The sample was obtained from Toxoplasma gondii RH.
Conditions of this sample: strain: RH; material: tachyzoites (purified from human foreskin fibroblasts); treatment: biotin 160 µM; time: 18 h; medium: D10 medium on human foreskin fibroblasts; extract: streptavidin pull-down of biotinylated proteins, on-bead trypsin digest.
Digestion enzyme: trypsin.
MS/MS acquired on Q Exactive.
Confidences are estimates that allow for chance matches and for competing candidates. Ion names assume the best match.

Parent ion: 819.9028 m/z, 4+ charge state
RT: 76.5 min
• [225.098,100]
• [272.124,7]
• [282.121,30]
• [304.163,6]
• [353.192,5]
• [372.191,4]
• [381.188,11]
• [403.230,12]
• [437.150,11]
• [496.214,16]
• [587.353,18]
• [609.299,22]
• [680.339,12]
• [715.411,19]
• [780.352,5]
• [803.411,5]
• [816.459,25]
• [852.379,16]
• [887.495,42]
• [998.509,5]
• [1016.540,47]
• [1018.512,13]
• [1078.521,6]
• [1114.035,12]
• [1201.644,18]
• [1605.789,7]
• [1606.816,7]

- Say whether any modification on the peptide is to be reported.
  Yes. Mods: carbamidomethylation on C13.

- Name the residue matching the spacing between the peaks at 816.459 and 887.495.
  They sit 71.036 apart, and that matches alanine (A) (residue mass 71.037).

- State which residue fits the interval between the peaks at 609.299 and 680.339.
  The difference is 71.040, which corresponds to alanine (A), residue mass 71.037.

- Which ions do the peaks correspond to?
  y2 (304.163), y3 (403.230), y5 (587.353), y6 (715.411), y7 (816.459), y8 (887.495), y9 (1016.540), y11 (1201.644), y15 (1605.789), y15^2 (803.411), b2 (225.098), b3 (282.121), b4 (381.188), b5 (496.214), b6 (609.299), b7 (680.339), b9 (852.379), a4 (353.192), internal-GVD (272.124), internal-AGDK (372.191), internal-C[Carbamidomethyl]EF (437.150)

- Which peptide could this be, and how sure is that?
  SHGVDIAGDKAAC[Carbamidomethyl]EFLSSTEGKEATQAIVER 0.99

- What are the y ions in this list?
  y2, y3, y5, y6, y7, y8, y9, y11 and y15.

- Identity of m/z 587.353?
  The signal at m/z 587.353 is annotated y5: the last 5 residues (AIVER), charge 1+.